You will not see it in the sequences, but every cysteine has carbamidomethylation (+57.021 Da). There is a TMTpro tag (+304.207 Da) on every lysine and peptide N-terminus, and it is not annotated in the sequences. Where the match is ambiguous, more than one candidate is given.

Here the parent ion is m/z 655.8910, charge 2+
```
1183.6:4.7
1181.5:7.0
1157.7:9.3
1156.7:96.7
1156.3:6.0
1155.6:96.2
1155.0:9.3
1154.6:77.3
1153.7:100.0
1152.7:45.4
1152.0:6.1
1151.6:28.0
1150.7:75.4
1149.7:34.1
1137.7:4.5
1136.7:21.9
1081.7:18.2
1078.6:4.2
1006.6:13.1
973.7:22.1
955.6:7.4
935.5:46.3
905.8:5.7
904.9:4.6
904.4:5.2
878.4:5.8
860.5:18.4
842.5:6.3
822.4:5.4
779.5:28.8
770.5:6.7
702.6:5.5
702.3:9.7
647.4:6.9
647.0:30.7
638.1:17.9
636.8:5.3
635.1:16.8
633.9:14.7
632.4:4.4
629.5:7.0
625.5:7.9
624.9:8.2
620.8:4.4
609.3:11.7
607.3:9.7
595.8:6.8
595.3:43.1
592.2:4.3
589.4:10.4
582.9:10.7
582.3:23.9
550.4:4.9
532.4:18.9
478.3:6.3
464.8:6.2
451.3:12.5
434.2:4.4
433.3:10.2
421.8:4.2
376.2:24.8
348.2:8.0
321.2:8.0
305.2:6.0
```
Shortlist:
1. AGVGLGTLYR	leaning
2. AGVGIGTLYR	doubtful
These differ only by I and L, which have the same mass.
Peak assignments (first sequence): y3 451.3; y5 609.3; y5++ 305.2; y7 779.5; y8 878.4; y9 935.5; b1 376.2; b2 433.3; b3 532.4; b4 589.4; b5 702.3; b7 860.5; b8 973.7; b9 1136.7; y2-NH3 321.2; b7-H2O 842.5; b8-H2O 955.6; a1 348.2; prec-H2O++ 647.0; b9 M+1 1137.7

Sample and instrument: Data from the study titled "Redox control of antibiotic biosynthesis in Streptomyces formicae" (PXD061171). Sample: Streptomyces formicae. Experimental condition: material: whole-cell biomass; medium: SFM agar; time: 5 days growth. Proteolytic enzyme: trypsin. How were the spectra acquired? On Orbitrap Eclipse, using CID. Low-resolution MS/MS; allow 0.5 m/z on fragment masses.